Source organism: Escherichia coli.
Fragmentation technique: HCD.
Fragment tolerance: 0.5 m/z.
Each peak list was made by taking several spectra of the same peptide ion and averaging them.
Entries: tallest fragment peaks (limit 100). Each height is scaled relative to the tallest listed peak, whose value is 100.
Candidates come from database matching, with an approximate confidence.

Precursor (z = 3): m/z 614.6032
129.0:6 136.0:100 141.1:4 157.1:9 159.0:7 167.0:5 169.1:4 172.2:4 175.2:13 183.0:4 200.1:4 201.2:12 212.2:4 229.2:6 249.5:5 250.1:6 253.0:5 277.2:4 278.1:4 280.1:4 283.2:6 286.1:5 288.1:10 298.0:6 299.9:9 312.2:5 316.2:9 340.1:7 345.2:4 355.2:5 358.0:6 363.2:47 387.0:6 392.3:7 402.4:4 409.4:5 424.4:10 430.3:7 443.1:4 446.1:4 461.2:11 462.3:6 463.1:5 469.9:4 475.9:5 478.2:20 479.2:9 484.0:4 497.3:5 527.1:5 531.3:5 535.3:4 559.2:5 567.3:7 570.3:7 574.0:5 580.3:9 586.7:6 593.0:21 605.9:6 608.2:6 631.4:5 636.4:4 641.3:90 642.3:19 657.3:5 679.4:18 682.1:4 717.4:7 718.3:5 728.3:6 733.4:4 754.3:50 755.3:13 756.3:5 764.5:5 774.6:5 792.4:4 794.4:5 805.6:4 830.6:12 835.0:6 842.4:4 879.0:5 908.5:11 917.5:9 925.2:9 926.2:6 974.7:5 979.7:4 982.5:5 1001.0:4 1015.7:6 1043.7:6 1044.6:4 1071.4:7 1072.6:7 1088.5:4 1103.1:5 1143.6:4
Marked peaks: 175.2 [y1 +R], 363.2 [y3 +MG], 478.2 [y4 +D], 641.3 [y5 +Y], 754.3 [y6 +I], 917.5 [y7 +Y], 316.2 [b2 +EW], 1088.5 [b8], 157.1 [y1-H2O], 345.2 [y3-H2O], 679.4 [b5-H2O], 288.1 [a2], 461.2 [b3-H2O or y4-NH3], 136.0 [Imm-Y], 642.3 [y5 isotope], 755.3 [y6 isotope]
Proposed sequence: EWYFANNYIYDMGR (confident)
Chemical formula: C86H112N20O24S
Backbone bonds with an ion: 7 of 13
Residues whose order the peaks leave open: E1-W2, Y3-N7, M12-G13